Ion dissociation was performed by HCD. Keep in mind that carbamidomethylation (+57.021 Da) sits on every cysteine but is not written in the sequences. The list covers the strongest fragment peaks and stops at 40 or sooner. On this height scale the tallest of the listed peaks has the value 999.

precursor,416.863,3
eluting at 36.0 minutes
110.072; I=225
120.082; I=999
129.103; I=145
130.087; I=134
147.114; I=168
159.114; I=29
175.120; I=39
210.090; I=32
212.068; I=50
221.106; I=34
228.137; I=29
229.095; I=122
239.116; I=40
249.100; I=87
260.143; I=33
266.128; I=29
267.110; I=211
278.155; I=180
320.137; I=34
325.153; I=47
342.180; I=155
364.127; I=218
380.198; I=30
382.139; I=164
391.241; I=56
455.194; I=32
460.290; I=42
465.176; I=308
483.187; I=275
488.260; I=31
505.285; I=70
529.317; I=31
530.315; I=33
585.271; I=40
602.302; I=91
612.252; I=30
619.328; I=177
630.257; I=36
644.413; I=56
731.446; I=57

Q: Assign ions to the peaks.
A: H immonium at 110.072, F immonium at 120.082, y1-H2O at 129.103, y1-NH3 at 130.087, y1 at 147.114, int NL at 228.137, int NN at 229.095, a2 at 239.116, b2-H2O at 249.100, y2-H2O at 260.143, b2 at 267.110, y2 at 278.155, int NNL at 342.180, b3-H2O at 364.127, b3 at 382.139, y3 at 391.241, a4 at 455.194, b4-H2O at 465.176, b4 at 483.187, y4-NH3 at 488.260, y4 at 505.285, y5-NH3 at 602.302, b5-H2O at 612.252, y5 at 619.328, b5 at 630.257

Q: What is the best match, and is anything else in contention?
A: HEDTFNNLMK (0.99)

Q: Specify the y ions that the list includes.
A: y1, y2, y3, y4 and y5.

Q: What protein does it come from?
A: Acetyl-coenzyme A thioesterase (ACOT12, Q8WYK0), residues 150 to 159.

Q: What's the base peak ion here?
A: m/z: 120.082 | Ion: F immonium | Description: the immonium ion of phenylalanine

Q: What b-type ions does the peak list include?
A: b2, b3, b4 and b5.